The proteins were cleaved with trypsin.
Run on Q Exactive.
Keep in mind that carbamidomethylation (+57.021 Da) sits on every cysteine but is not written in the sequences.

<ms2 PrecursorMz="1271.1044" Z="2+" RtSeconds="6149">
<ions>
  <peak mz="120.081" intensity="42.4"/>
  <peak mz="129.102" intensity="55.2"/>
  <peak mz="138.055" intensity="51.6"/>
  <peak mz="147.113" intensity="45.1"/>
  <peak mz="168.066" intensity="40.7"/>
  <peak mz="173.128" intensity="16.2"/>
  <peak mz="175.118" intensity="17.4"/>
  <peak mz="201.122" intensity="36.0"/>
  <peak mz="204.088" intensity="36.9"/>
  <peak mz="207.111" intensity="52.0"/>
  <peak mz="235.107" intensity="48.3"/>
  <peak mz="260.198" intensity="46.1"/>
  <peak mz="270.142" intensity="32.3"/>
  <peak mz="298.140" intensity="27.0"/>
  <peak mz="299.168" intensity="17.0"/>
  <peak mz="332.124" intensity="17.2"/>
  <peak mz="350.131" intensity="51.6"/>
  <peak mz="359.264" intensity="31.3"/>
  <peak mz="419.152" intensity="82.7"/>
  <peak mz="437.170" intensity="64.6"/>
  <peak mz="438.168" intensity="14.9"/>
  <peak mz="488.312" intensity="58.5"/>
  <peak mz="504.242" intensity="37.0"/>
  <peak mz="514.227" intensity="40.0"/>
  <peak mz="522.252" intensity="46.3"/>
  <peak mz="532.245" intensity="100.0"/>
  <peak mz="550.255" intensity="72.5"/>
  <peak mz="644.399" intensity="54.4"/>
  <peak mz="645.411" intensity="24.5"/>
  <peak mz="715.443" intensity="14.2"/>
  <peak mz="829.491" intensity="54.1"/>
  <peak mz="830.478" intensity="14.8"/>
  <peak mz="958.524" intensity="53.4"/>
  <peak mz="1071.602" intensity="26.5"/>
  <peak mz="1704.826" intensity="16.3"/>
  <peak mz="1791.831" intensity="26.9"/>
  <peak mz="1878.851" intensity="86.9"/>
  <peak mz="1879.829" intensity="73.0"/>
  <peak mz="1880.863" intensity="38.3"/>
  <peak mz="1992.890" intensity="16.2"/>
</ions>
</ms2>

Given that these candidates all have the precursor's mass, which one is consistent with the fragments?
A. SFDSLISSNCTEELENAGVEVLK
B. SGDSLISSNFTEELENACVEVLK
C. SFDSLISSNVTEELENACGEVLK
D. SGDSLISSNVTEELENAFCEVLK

The answer is A.

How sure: very strong
Matched peaks:
* 120.081 = imm F
* 129.102 = y(1)-H2O
* 147.113 = y(1)
* 173.128 = int. SL-CO
* 201.122 = int. SL
* 207.111 = a(2)
* 235.107 = b(2)
* 260.198 = y(2)
* 332.124 = b(3)-H2O
* 350.131 = b(3)
* 359.264 = y(3)
* 419.152 = b(4)-H2O
* 437.170 = b(4)
* 488.312 = y(4)
* 532.245 = b(5)-H2O
* 550.255 = b(5)
* 644.399 = y(6)
* 715.443 = y(7)
* 829.491 = y(8)
* 958.524 = y(9)
* 1071.602 = y(10)
* 1704.826 = y(15)
* 1791.831 = y(16)
* 1878.851 = y(17)
* 1879.829 = b(17)-H2O